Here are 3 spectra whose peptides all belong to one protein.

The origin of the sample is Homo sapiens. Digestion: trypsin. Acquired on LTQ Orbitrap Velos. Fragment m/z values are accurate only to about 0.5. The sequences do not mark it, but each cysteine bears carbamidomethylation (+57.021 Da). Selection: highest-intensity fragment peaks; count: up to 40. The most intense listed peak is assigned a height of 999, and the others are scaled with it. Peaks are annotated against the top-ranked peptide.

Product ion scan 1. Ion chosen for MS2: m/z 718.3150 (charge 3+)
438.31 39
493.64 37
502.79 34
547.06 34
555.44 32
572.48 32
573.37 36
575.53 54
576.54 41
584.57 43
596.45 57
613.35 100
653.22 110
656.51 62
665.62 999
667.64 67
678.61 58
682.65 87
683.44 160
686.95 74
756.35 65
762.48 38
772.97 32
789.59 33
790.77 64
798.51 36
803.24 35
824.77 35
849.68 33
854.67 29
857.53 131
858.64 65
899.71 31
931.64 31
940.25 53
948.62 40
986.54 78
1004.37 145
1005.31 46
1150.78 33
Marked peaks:
* 438.31 = y3 +YQK
* 596.45 = y5 +SA
* 756.35 = y6 +C
* 857.53 = y7 +T
* 584.57 = y9^2 +YM[Oxidation]
* 678.61 = y11^2 +TS
* 762.48 = y13^2 +PA
* 948.62 = y16^2 +WEG
* 573.37 = b4
* 798.51 = b7 +GPA
* 613.35 = b5-NH3
* 1004.37 = y8 or b17^2
Top candidate: KEWEGPATSYM[Oxidation]TCSAYQK [99%]

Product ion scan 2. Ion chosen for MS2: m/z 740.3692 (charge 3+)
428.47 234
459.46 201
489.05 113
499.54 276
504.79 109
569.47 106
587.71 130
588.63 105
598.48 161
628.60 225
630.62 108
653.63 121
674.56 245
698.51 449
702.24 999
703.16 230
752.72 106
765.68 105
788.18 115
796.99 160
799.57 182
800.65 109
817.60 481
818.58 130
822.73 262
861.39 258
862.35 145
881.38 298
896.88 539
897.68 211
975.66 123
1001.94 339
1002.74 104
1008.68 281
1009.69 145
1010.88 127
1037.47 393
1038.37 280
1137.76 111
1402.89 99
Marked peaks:
* 428.47 = y4
* 499.54 = y5 +A
* 628.60 = y6 +E
* 765.68 = y7 +H
* 822.73 = y8 +G
* 1008.68 = y10 +GE
* 1137.76 = y11 +E
* 653.63 = y13^2 +PA
* 1402.89 = y14 +P
* 702.24 = y14^2
* 752.72 = y15^2 +T
* 881.38 = y17^2 +KE
* 459.46 = b5
* 817.60 = b8 +KET
* 896.88 = b18^2
* 630.62 = b19^3 +P
* 1001.94 = b20^2 +I
* 1037.47 = b21^2 +A
* 698.51 = b7-H2O
* 799.57 = b8-H2O
* 569.47 = y11^2 or b6-H2O
* 800.65 = b8-H2O isotope
* 818.58 = b8 isotope
* 1009.69 = y10 isotope
Top candidate: KASGDKETPPAEGEGHEAPIAK [99%]

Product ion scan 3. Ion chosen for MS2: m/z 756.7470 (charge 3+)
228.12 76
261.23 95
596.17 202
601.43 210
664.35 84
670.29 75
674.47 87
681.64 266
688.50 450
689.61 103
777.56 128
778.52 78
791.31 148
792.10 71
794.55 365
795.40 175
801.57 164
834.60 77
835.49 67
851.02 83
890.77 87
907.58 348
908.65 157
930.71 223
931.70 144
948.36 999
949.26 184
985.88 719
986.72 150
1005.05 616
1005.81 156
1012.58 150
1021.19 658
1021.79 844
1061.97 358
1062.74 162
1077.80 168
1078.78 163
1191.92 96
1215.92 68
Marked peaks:
* 261.23 = y2 +NK
* 601.43 = y5 +NLL
* 688.50 = y6 +S
* 801.57 = y7 +I
* 930.71 = y8 +E
* 596.17 = y10^2 +IM[Oxidation]
* 681.64 = y12^2 +GN
* 985.88 = y18^2
* 1021.19 = y19^2 +A
* 228.12 = b2 +NL
* 907.58 = b9
* 1191.92 = b12 +GNI
* 791.31 = b15^2 +M[Oxidation]EI
* 834.60 = b16^2 +S
* 948.36 = b18^2 +NL
* 1061.97 = b20^2 +LN
* 664.35 = b7-NH3
* 777.56 = b8-NH3
* 794.55 = b8 or y14^2
* 1077.80 = y20^2 or y9
* 689.61 = y6 isotope
* 778.52 = b8-NH3 isotope
* 931.70 = y8 isotope
Top candidate: NLAGPVEIIGNIM[Oxidation]EISNLLNK [99%]

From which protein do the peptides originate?
SH3 and PX domain-containing protein 2A (SH3PXD2A, Q5TCZ1).

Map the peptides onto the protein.
NLAGPVEIIGNIMEISNLLNK (333-353), KASGDKETPPAEGEGHEAPIAK (354-375), KEWEGPATSYMTCSAYQK (836-853).

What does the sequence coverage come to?
5% coverage, from 61 of 1133 residues.